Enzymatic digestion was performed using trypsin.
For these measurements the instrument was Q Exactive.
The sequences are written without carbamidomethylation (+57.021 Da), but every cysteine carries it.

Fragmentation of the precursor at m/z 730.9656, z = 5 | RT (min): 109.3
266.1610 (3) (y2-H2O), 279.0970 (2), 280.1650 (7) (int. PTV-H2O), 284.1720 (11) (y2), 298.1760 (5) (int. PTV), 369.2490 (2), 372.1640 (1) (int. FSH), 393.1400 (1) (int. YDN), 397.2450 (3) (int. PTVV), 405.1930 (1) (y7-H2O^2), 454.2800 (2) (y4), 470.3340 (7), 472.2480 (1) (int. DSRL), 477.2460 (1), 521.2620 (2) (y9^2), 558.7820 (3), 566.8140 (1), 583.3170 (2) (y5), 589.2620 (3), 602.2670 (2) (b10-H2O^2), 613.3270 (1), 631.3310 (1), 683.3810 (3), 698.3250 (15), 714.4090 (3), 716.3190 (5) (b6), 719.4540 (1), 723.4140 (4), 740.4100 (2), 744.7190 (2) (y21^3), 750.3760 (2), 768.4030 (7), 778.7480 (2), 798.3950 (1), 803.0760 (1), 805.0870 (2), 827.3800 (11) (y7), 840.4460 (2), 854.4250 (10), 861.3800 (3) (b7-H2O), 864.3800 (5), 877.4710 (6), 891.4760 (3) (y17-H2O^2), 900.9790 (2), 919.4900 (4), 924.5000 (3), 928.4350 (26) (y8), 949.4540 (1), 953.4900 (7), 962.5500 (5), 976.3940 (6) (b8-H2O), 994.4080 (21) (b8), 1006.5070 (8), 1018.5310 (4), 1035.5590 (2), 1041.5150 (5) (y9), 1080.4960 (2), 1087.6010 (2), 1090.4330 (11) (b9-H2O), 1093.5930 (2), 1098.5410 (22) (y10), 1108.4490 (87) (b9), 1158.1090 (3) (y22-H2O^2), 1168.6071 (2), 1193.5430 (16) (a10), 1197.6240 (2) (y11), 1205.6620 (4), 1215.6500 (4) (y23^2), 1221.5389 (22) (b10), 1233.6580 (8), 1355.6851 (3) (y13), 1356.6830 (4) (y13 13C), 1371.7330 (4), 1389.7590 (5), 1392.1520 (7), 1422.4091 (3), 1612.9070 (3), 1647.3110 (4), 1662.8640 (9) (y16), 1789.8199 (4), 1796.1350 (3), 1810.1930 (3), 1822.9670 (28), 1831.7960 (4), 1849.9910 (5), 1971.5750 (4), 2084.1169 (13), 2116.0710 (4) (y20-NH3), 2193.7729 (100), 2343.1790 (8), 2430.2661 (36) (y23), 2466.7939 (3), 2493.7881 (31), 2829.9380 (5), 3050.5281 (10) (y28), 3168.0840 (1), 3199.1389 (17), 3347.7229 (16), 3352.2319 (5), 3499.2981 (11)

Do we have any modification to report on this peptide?
No modification to report.

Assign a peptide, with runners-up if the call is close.
EDSRLDYDNIPTVVFSHPPIGTVGLTEDEAVHK
Certainty: very strong, 99%

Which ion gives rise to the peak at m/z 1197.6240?
The m/z 1197.6240 peak is y11, meaning the last 11 residues (VGLTEDEAVHK), charge 1+.

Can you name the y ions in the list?
y2, y4, y5, y7, y8, y9, y10, y11, y13, y16, y21, y23 and y28.